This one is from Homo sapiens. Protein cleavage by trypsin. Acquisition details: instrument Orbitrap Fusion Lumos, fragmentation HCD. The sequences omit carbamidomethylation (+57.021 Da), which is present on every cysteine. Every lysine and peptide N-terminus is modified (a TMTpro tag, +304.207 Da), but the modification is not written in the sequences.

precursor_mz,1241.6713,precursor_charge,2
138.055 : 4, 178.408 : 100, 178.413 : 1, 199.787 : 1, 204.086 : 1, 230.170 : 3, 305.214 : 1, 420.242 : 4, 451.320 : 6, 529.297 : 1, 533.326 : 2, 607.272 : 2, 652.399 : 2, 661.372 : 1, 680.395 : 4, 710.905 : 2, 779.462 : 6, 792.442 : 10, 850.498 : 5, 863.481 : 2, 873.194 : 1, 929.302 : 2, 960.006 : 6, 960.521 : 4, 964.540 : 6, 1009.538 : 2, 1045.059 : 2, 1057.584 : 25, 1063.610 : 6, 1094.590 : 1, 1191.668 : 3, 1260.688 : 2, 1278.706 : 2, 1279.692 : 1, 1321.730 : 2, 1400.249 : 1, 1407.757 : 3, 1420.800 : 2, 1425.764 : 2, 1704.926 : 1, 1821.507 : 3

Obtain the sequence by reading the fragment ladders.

Precursor (2+) at m/z 1241.6713: neutral mass 2481.328 Da.

In the y series, reading runs from the C-terminus and begins at water plus a proton (19.018):
y1 451.320: +432.302 = K(+304.21)
y ion 792.442: +341.122 = a stretch of undetermined residues
y ion 863.481: +71.039 = A
y ion 1057.584: +194.103 = maybe P + P
MH+ - last y ion: 1424.75 = a stretch of undetermined residues

b-ion series, N-terminus onward, starting at 1.007 (a proton):
b1 420.242: +419.235 = D with the terminal +304.21
b2 533.326: +113.084 = L/I
b3 680.395: +147.069 = F
b4 779.462: +99.067 = V
b5 850.498: +71.036 = A
b6 964.540: +114.042 = N
b7 1063.610: +99.070 = V
b8 1191.668: +128.058 = Q
b9 1278.706: +87.038 = S
b10 1425.764: +147.058 = F

So far the sequence reads DLFVANVQSF[194.103]A[341.122]K, with masses in place of the unread parts. Each L may be isoleucine.

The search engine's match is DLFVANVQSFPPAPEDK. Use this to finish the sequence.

Gap 194.103 -> PP (194.106)
Gap 341.122 -> PED (341.122)
Calculated mass 2481.340 Da; observed 2481.328 Da.

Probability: 90%
Fragment ions: 451.320 -> y1 +K, 792.442 -> y4 +PED, 863.481 -> y5 +A, 1057.584 -> y7 +PP, 420.242 -> b1 +D, 533.326 -> b2 +L, 680.395 -> b3 +F, 779.462 -> b4 +V, 850.498 -> b5 +A, 964.540 -> b6 +N, 1063.610 -> b7 +V, 1191.668 -> b8 +Q, 1278.706 -> b9 +S, 1425.764 -> b10 +F, 1260.688 -> b9-H2O, 1407.757 -> b10-H2O, 652.399 -> a3, 607.272 -> int(PPAPED), 305.214 -> whole tag